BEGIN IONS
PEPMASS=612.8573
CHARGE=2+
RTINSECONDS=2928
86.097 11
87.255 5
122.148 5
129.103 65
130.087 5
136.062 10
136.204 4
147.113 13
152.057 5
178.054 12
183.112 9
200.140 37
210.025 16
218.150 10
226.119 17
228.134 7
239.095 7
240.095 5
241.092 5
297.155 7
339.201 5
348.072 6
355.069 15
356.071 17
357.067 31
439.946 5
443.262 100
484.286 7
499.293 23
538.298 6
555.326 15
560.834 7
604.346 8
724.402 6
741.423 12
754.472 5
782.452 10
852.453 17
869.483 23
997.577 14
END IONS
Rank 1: NLKQQGIPQAK
P(correct): 99%
Modified residues: none; Mass error: +1.2 ppm; Explained intensity: 68%; Bond coverage: 6 of 10; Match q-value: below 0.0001
Ions assigned:
- L/I immonium, 86.097
- y1-H2O, 129.103
- y1-NH3, 130.087
- y1, 147.113
- a2, 200.140
- y2, 218.150
- internal PQ, 226.119
- b2, 228.134
- internal PQA, 297.155
- b3-NH3, 339.201
- y4, 443.262
- b4, 484.286
- y9²⁺, 499.293
- prec-NH3²⁺, 604.346
- y7-NH3, 724.402
- y7, 741.423
- b7, 782.452
- y8-NH3, 852.453
- y8, 869.483
- y9, 997.577

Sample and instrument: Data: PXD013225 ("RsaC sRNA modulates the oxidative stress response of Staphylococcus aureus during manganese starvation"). Origin (species): Staphylococcus aureus. The sample: material: cytoplasmic proteins; method: label-free nanoLC-MS/MS. The proteins underwent trypsin digestion.